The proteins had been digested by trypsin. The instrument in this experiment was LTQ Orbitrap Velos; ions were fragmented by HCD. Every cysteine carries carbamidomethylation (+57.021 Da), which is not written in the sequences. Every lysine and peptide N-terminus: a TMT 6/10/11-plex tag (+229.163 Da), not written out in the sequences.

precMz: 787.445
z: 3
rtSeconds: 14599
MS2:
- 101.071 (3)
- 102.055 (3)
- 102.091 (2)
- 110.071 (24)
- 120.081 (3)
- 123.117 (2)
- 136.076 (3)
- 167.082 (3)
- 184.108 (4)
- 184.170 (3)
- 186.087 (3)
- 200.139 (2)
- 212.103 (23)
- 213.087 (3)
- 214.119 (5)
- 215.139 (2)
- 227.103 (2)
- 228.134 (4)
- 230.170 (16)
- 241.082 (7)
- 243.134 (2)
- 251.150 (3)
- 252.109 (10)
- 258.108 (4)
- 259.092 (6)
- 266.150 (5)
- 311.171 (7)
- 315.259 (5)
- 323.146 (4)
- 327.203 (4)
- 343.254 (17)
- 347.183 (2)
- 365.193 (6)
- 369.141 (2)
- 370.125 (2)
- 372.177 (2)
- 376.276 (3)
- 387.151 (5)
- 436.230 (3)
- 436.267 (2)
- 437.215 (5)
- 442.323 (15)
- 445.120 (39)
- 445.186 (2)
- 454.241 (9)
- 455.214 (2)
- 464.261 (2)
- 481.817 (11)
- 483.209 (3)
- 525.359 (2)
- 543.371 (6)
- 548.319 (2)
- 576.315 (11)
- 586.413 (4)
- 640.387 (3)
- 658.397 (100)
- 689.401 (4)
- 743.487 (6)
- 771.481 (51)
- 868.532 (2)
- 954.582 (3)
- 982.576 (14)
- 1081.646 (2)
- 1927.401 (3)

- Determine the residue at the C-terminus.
  L/I = leucine or isoleucine.

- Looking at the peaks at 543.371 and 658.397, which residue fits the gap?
  The distance between the peaks is 115.026, which fits the residue mass of aspartate (D), 115.027.

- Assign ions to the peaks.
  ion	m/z
imm Q	101.071
imm E	102.055
imm H	110.071
internal-PN-CO	184.108
internal-NA	186.087
internal-VQ-CO	200.139
internal-PN	212.103
internal-NV	214.119
internal-EI-CO	215.139
internal-VQ	228.134
intact tag	230.170
internal-EE-H2O	241.082
internal-EI	243.134
internal-IH	251.150
internal-HN	252.109
internal-QE	258.108
internal-EE	259.092
internal-PNV	311.171
a(1)	315.259
internal-HNA	323.146
internal-IVN	327.203
b(1)	343.254
internal-NIH	365.193
internal-QEE-H2O	369.141
internal-EEI	372.177
internal-QEE	387.151
y(4)-H2O	436.230
y(4)-NH3	437.215
b(2)	442.323
y(4)	454.241
internal-VNIH	464.261
b(3)-H2O	525.359
b(3)	543.371
b(4)-H2O	640.387
b(4)	658.397
a(5)	743.487
b(5)	771.481
b(6)	868.532
a(7)	954.582
b(7)	982.576
b(8)	1081.646

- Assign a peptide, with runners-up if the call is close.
  LVTDLPNVQEEIVNIHNAL (strong)